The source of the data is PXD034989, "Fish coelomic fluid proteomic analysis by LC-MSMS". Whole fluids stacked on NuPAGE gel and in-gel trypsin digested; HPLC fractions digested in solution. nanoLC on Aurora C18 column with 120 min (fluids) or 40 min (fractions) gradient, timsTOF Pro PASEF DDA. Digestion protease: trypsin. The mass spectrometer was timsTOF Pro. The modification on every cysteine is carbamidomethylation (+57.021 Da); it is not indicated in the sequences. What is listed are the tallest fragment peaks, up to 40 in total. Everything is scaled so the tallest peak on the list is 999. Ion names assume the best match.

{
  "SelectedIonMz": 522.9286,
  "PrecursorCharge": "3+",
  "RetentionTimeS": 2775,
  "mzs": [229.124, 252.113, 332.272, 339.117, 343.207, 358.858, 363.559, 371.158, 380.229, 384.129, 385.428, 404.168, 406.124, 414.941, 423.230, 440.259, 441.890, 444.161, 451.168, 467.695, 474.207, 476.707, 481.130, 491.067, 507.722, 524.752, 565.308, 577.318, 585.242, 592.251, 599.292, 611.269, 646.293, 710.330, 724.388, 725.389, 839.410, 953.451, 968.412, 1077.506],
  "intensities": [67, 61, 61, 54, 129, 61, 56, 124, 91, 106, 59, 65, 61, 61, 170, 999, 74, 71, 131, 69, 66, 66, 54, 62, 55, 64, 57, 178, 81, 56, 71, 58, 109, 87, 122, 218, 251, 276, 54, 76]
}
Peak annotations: 440.26 is y4, 953.45 is y8, 839.41 is y7, 577.32 is y5, 423.23 is y4-NH3, 343.21 is y3, 724.39 is y6, 599.29 is y10 2+
Suggested sequence: LQQMLNDFHPPAR
Match confidence: 0.99
Other possibilities: none in contention
Elemental formula: C69H107N21O19S
Calculated monoisotopic mass: 1565.7773 Da
Mass error: -8.5 ppm
Explained intensity: 47%
Observed mass: 1565.764 Da